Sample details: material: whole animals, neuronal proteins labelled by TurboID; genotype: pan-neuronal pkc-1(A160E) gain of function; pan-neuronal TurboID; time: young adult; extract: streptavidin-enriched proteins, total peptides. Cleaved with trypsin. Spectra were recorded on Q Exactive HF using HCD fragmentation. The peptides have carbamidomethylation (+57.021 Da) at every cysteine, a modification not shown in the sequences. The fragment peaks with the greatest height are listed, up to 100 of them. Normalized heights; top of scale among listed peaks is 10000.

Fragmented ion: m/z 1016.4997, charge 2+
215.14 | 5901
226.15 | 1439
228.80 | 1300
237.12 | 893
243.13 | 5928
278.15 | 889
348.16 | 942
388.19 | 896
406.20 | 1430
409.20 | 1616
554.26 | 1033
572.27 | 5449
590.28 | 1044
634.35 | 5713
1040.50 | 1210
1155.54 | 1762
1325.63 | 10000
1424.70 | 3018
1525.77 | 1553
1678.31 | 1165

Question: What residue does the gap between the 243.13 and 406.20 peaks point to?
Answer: A gap of 163.07 fits tyrosine (Y), residue mass 163.06.

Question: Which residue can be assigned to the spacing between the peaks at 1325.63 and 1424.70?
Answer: gap=99.07; residue=valine (V); residue mass=99.07

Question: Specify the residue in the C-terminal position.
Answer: Lysine, K.

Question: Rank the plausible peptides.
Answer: EIYTTVGIDYNEPKFDK (confident)

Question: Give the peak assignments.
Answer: a2 215.14 | int. PK 226.15 | b2 243.13 | b3-H2O 388.19 | b3 406.20 | y3 409.20 | b5-H2O 590.28 | y5 634.35 | y8 1040.50 | y11 1325.63 | y12 1424.70

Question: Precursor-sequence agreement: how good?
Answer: Theory gives m/z 1016.4991; the error is then +0.6 ppm.

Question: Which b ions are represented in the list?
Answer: b2 and b3.

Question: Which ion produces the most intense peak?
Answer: The ion y11 gives the peak at m/z 1325.63; it corresponds to the last 11 residues (GIDYNEPKFDK), charge 1+.